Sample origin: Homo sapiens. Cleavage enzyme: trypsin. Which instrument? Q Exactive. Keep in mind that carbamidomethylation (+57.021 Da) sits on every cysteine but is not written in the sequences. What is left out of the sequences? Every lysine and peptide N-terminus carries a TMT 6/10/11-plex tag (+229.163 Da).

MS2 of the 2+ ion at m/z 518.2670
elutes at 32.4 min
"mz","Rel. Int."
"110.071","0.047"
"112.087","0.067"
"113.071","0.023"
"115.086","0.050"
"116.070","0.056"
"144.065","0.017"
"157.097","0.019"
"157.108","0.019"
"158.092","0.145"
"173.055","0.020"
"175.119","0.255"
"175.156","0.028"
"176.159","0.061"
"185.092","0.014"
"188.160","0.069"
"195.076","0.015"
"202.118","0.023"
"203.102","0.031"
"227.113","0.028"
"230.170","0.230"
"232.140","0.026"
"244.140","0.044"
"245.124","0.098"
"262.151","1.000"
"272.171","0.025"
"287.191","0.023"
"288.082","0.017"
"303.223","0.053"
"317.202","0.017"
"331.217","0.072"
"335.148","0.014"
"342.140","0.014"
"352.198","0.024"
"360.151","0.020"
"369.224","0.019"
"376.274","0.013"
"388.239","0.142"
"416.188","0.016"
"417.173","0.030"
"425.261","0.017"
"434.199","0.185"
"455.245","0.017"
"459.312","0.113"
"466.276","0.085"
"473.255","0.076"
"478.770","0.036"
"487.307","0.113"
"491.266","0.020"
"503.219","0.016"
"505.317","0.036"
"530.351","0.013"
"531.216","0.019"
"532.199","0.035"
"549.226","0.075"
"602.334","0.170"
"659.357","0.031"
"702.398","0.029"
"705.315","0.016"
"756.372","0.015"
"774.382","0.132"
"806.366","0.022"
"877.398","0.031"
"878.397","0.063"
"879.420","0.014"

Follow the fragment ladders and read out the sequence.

Precursor at m/z 518.2670 and 2+, hence neutral mass 1034.519 Da.

Reading from the C-terminal end, the y series starts at water plus a proton (19.018):
y1 175.119: +156.101 = R
y2 262.151: +87.032 = S
y4 434.199: +172.048 = a gap that could be D + G
y5 549.226: +115.027 = a gap consistent with D
y? 705.315: +156.089 = a gap that could be R, or G + V
Whole peptide (MH+) minus the last y ion: 330.21 = T with the terminal +229.16

b ions in order from the N-terminus, measured from a proton (1.007):
b1 331.217: +330.210 = T with the terminal +229.16
b2 388.239: +57.022 = G
b3 487.307: +99.068 = V
b4 602.334: +115.027 = a gap consistent with D
b5 659.357: +57.023 = G
b6 774.382: +115.025 = D
Remainder from the last b ion to MH+ minus water: 243.13 = a gap that could be R + S

So far the sequence reads TGV[115.027 Da]GDSR, with masses in place of the unread parts.

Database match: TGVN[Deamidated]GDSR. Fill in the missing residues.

- N[Deamidated]: calculated 115.027, observed 115.027
Its calculated mass is 1034.520 Da, and the precursor gives 1034.519.

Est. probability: 99%
Peak assignments: 175.12 is y1; 262.15 is y2; 434.20 is y4; 549.23 is y5; 705.32 is y7; 331.22 is b1; 388.24 is b2; 487.31 is b3; 602.33 is b4; 659.36 is b5; 774.38 is b6; 157.11 is y1-H2O; 158.09 is y1-NH3; 244.14 is y2-H2O; 245.12 is y2-NH3; 360.15 is y3-NH3; 416.19 is y4-H2O; 417.17 is y4-NH3; 531.22 is y5-H2O; 532.20 is y5-NH3; 756.37 is b6-H2O; 303.22 is a1; 459.31 is a3; 157.10 is internal-GV; 173.06 is internal-N[Deamidated]G; 288.08 is internal-N[Deamidated]GD; 112.09 is imm R-NH3; 230.17 is whole tag